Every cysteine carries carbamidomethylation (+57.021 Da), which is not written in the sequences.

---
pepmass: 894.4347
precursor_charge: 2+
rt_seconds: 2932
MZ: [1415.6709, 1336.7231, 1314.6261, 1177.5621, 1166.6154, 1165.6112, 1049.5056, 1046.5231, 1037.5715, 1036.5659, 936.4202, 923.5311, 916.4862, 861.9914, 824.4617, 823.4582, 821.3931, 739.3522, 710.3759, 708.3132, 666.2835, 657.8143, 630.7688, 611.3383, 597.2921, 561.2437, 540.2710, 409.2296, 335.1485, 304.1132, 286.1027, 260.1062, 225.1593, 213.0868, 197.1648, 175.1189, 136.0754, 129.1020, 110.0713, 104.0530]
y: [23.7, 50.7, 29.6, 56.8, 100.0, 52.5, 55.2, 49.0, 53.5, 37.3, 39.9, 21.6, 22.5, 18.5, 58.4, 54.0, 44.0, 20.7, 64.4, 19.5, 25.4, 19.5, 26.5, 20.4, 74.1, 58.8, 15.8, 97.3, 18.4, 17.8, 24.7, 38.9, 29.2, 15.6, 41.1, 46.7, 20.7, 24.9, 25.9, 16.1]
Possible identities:
* MQLTHQLDLFPECR (99%)
Monoisotopic mass: 1786.8495 Da
Precursor error: +3.0 ppm
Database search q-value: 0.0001
Protein match: EKC/KEOPS complex subunit TPRKB (TPRKB, Q9Y3C4)
Location: 1-14
Observed mass: 1786.855 Da
Peak assignments:
104.0530,M immonium
110.0713,H immonium
175.1189,y1
260.1062,b2
335.1485,y2
561.2437,y4
657.8143,y10^2
708.3132,y5
739.3522,b6
821.3931,y6
936.4202,y7
1049.5056,y8
1177.5621,y9
1314.6261,y10
1415.6709,y11

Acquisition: Sample: Homo sapiens. Recorded for this sample: material: right atrium biopsy; clinical group: mitral valve regurgitation; fraction: 12. Peptides were generated by digestion with trypsin. Setup: Q Exactive, HCD.